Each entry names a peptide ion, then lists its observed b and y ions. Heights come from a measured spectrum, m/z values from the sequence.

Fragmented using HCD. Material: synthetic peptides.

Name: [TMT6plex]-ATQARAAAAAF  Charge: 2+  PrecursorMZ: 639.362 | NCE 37
- 166.086 | 41 (y1)
- 237.123 | 30 (y2)
- 301.207 | 35 (b1)
- 308.160 | 3 (y3)
- 379.230 | 34 (b5++)
- 402.255 | 11 (b2)
- 414.748 | 9 (b6++)
- 450.267 | 15 (b7++)
- 485.785 | 44 (b8++)
- 521.304 | 100 (b9++)
- 530.314 | 32 (b3)
- 556.822 | 86 (b10++)
- 601.351 | 16 (b4)
- 677.373 | 19 (y7)
- 748.410 | 11 (y8)
- 876.469 | 11 (y9)
- 899.526 | 4 (b7)
- 970.563 | 5 (b8)
- 977.516 | 35 (y10)
- 1041.600 | 10 (b9)
- 1112.637 | 4 (b10)

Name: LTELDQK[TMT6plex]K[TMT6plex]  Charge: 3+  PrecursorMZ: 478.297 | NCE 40
- 215.139 | 32 (b2)
- 344.182 | 4 (b3)
- 367.270 | 31 (y2++)
- 376.276 | 75 (y1)
- 431.300 | 100 (y3++)
- 457.266 | 4 (b4)
- 488.813 | 89 (y4++)
- 545.355 | 72 (y5++)
- 609.877 | 55 (y6++)
- 660.400 | 32 (y7++)
- 733.534 | 2 (y2)
- 976.619 | 3 (y4)

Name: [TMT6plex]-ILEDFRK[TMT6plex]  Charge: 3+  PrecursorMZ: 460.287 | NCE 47
- 266.692 | 9 (y2++)
- 340.226 | 92 (y3++)
- 343.254 | 100 (b1)
- 376.276 | 99 (y1)
- 397.740 | 3 (y4++)
- 456.338 | 49 (b2)
- 518.803 | 3 (y6++)
- 585.381 | 26 (b3)
- 679.445 | 2 (y3)
- 700.408 | 36 (b4)
- 923.515 | 1 (y5)

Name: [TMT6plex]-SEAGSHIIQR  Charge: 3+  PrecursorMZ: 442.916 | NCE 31
- 175.119 | 37 (y1)
- 303.178 | 12 (y2)
- 317.202 | 4 (b1)
- 333.706 | 23 (y5++)
- 377.222 | 3 (y6++)
- 399.701 | 47 (b6++)
- 405.733 | 2 (y7++)
- 416.262 | 85 (y3)
- 441.251 | 6 (y8++)
- 446.245 | 25 (b2)
- 456.243 | 9 (b7++)
- 512.785 | 3 (b8++)
- 517.282 | 13 (b3)
- 529.346 | 96 (y4)
- 574.303 | 43 (b4)
- 661.335 | 100 (b5)
- 666.405 | 15 (y5)
- 753.437 | 5 (y6)
- 798.394 | 13 (b6)
- 810.458 | 6 (y7)
- 881.495 | 3 (y8)

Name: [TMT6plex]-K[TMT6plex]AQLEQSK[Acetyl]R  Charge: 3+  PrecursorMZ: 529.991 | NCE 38
- 175.119 | 100 (y1)
- 294.218 | 13 (b1++)
- 329.736 | 15 (b2++)
- 345.224 | 9 (y2)
- 393.766 | 50 (b3++)
- 432.257 | 8 (y3)
- 450.308 | 14 (b4++)
- 514.829 | 47 (b5++)
- 560.315 | 23 (y4)
- 578.858 | 46 (b6++)
- 622.374 | 48 (b7++)
- 689.358 | 23 (y5)
- 707.427 | 20 (b8++)
- 802.442 | 22 (y6)
- 930.500 | 9 (y7)
- 1001.537 | 18 (y8)

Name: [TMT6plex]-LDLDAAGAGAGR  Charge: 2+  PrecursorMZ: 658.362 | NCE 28
- 175.119 | 12 (y1)
- 343.254 | 24 (b1)
- 360.199 | 4 (y4)
- 431.236 | 3 (y5)
- 458.281 | 54 (b2)
- 488.258 | 7 (y6)
- 559.295 | 6 (y7)
- 571.365 | 7 (b3)
- 630.332 | 100 (y8)
- 686.392 | 84 (b4)
- 745.359 | 11 (y9)
- 757.429 | 8 (b5)
- 828.466 | 8 (b6)
- 858.443 | 38 (y10)
- 885.488 | 8 (b7)
- 956.525 | 9 (b8)
- 973.470 | 25 (y11)
- 1013.547 | 4 (b9)
- 1084.584 | 9 (b10)
- 1141.605 | 4 (b11)

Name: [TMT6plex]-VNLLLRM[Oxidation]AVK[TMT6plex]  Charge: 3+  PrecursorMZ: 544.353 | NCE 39
- 238.176 | 3 (y2++)
- 329.239 | 35 (b1)
- 347.212 | 2 (y4++)
- 376.276 | 92 (y1)
- 425.263 | 2 (y5++)
- 443.282 | 38 (b2)
- 469.821 | 74 (b6++)
- 475.344 | 54 (y2)
- 481.805 | 3 (y6++)
- 538.347 | 24 (y7++)
- 543.339 | 4 (b7++)
- 546.381 | 71 (y3)
- 556.366 | 93 (b3)
- 578.857 | 2 (b8++)
- 594.889 | 3 (y8++)
- 628.392 | 4 (b9++)
- 651.910 | 7 (y9++)
- 669.450 | 100 (b4)
- 693.417 | 6 (y4)
- 782.534 | 20 (b5)

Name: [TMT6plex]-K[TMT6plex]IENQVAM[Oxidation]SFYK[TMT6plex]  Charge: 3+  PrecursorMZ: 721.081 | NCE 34
- 294.218 | 4 (b1++)
- 350.760 | 4 (b2++)
- 376.276 | 24 (y1)
- 415.281 | 15 (b3++)
- 460.741 | 1 (y5++)
- 472.302 | 17 (b4++)
- 536.332 | 100 (b5++)
- 539.339 | 30 (y2)
- 585.866 | 66 (b6++)
- 587.428 | 4 (b1)
- 621.385 | 52 (b7++)
- 686.407 | 19 (y3)
- 694.902 | 10 (b8++)
- 738.418 | 5 (b9++)
- 773.440 | 24 (y4)
- 811.952 | 2 (b10++)
- 920.475 | 4 (y5)
- 943.598 | 3 (b4)
- 991.512 | 7 (y6)
- 1071.656 | 5 (b5)
- 1170.725 | 3 (b6)
- 1241.762 | 2 (b7)

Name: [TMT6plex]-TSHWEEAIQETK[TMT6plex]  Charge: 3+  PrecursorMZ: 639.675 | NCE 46
- 278.158 | 13 (b3++)
- 331.218 | 14 (b1)
- 371.198 | 26 (b4++)
- 376.276 | 24 (y1)
- 418.250 | 43 (b2)
- 435.719 | 34 (b5++)
- 477.323 | 28 (y2)
- 500.240 | 18 (b6++)
- 535.759 | 4 (b7++)
- 555.309 | 100 (b3)
- 606.366 | 16 (y3)
- 734.425 | 10 (y4)
- 741.388 | 10 (b4)
- 847.509 | 3 (y5)
- 870.431 | 6 (b5)
- 918.546 | 1 (y6)
- 999.473 | 5 (b6)

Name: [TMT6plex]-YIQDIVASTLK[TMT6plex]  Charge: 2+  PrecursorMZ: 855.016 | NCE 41
- 376.276 | 89 (y1)
- 393.234 | 80 (b1)
- 489.360 | 27 (y2)
- 506.318 | 36 (b2)
- 590.407 | 15 (y3)
- 634.376 | 15 (b3)
- 677.440 | 25 (y4)
- 748.477 | 23 (y5)
- 749.403 | 100 (b4)
- 847.545 | 17 (y6)
- 862.487 | 35 (b5)
- 960.629 | 12 (y7)
- 961.556 | 22 (b6)
- 1032.593 | 9 (b7)

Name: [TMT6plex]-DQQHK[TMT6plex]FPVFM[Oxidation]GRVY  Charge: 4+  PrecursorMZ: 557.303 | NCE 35
- 182.081 | 2 (y1)
- 345.197 | 13 (b1)
- 365.882 | 100 (b5+++)
- 369.690 | 37 (b4++)
- 394.692 | 2 (y6++)
- 414.905 | 64 (b6+++)
- 447.256 | 11 (b7+++)
- 473.256 | 9 (b2)
- 480.278 | 23 (b8+++)
- 492.752 | 8 (y8++)
- 494.272 | 9 (y4)
- 529.301 | 3 (b9+++)
- 542.632 | 1 (y11+++)
- 548.319 | 34 (b5++)
- 566.286 | 1 (y9++)
- 578.313 | 4 (b10+++)
- 601.314 | 35 (b3)
- 621.853 | 27 (b6++)
- 641.308 | 6 (y5)
- 670.380 | 2 (b7++)
- 719.914 | 4 (b8++)
- 738.373 | 2 (b4)
- 744.915 | 3 (y10++)
- 788.376 | 14 (y6)
- 887.444 | 3 (y7)
- 984.497 | 10 (y8)
- 1131.566 | 2 (y9)